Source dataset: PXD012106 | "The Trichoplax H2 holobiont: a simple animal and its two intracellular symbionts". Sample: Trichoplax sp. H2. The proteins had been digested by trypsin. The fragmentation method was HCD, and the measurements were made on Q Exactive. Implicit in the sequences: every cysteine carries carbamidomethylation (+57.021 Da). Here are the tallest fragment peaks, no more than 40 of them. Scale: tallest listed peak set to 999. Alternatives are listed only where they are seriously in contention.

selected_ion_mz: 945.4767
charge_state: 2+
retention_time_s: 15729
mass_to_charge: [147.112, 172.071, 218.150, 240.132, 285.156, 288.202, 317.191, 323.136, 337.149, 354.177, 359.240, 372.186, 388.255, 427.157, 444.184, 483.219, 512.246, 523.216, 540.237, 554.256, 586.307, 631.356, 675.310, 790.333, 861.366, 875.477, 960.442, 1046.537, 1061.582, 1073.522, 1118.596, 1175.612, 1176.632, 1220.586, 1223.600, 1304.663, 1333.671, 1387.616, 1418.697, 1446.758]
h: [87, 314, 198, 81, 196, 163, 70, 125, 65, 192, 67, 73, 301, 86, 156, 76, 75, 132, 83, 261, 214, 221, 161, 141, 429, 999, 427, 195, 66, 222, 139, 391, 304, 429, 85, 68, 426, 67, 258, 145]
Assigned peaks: y3+ (317.191), b5-NH3+ (427.157), b5+ (444.184), b6-NH3+ (540.237), y6+ (675.310), y7+ (790.333), y8+ (861.366), y9+ (960.442), y10+ (1073.522), y11+ (1220.586), y12+ (1333.671), y13+ (1446.758)
Best candidate: SGGNQILFLVADNEDAAR
P(correct): 90%
Modified residues: none
Molecular formula: C80H128N24O29
Calculated mass: 1888.9279 Da
Intensity explained: 34%
Cleavages seen: 9 of 17
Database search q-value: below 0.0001
Protein match: PDZ domain-containing protein (TRIADDRAFT_52081, B3RLQ2)
Precursor neutral mass: 1888.939 Da
Probably mixed in: GNLSVNEGGSVPFGWGIAK/2 at m/z 944.98, with y1+ (147.112), b2+ (172.071), y2+ (218.150), b3+ (285.156), b4+ (372.186), y4+ (388.255), y6+ (631.356), y8+ (875.477), y10+ (1061.582), y11+ (1118.596), y13+ (1304.663), y14+ (1418.697)